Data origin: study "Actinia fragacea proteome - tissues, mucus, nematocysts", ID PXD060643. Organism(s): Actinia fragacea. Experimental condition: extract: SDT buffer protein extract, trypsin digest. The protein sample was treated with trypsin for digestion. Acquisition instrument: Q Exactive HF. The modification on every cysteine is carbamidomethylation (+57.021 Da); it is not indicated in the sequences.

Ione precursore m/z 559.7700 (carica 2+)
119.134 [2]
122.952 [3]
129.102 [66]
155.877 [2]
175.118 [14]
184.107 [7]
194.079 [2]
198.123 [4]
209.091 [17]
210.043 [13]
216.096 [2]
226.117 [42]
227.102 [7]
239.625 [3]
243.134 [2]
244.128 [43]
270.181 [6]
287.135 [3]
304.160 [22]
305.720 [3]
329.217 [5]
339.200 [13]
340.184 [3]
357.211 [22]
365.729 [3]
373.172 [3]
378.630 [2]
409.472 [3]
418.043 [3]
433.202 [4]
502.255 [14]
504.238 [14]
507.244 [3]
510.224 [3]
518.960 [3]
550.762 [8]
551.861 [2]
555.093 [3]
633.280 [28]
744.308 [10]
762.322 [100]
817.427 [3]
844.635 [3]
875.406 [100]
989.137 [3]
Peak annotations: [(175.118, "y1"), (304.160, "y2"), (433.202, "y3"), (504.238, "y4"), (633.280, "y5"), (762.322, "y6"), (875.406, "y7"), (502.255, "y8(2+)"), (244.128, "b2"), (357.211, "b3"), (287.135, "y2-NH3"), (744.308, "y6-H2O"), (226.117, "b2-H2O"), (227.102, "b2-NH3"), (339.200, "b3-H2O"), (340.184, "b3-NH3"), (329.217, "a3"), (550.762, "precursor-H2O(2+)"), (243.134, "IE internal")]
Candidates, best first:
- DKIEEAEER | confident, 99%
Elemental formula: C45H75N13O20; Error: +0.3 ppm; Cleavages seen: 8 of 8; Neutral mass: 1117.525 Da